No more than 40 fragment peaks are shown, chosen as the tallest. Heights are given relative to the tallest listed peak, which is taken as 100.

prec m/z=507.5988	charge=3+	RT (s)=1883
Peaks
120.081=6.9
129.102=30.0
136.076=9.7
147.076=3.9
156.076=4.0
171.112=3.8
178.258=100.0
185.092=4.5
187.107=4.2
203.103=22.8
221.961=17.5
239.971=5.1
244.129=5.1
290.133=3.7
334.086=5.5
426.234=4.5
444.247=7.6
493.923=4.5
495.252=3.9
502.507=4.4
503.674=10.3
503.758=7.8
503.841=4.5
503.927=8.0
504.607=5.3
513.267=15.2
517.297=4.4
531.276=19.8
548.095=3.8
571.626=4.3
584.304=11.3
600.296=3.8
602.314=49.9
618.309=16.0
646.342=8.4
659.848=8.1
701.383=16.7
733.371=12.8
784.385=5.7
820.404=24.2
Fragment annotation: 602.314: b6+, 820.404: y8+, 203.103: y2+, 531.276: b5+, 701.383: b7+, 513.267: b5-H2O+, 733.371: y7+, 584.304: b6-H2O+, 646.342: y6+, 659.848: b13++, 444.247: b4+, 244.129: b2+, 426.234: b4-H2O+, 185.092: y2-H2O+, 517.297: y5+, 187.107: int VS, 171.112: int AV, 290.133: y3+
Suggested sequence: KDSISAVSSEKVSPS
Assignment confidence: 0.99
Calculated monoisotopic mass: 1519.7730 Da
Matched intensity: 46%
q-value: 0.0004
Organism: Homo sapiens
Observed mass: 1519.775 Da

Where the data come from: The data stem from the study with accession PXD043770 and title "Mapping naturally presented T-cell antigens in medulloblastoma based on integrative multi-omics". Sample source (organism): Homo sapiens. The sample: material: brain tumor tissue; clinical group: medulloblastoma; extract: HLA class II immunoprecipitation (Tü39 and L243). No protease was used to prepare these peptides. For these measurements the instrument was Orbitrap Fusion Lumos and fragmentation was done by HCD.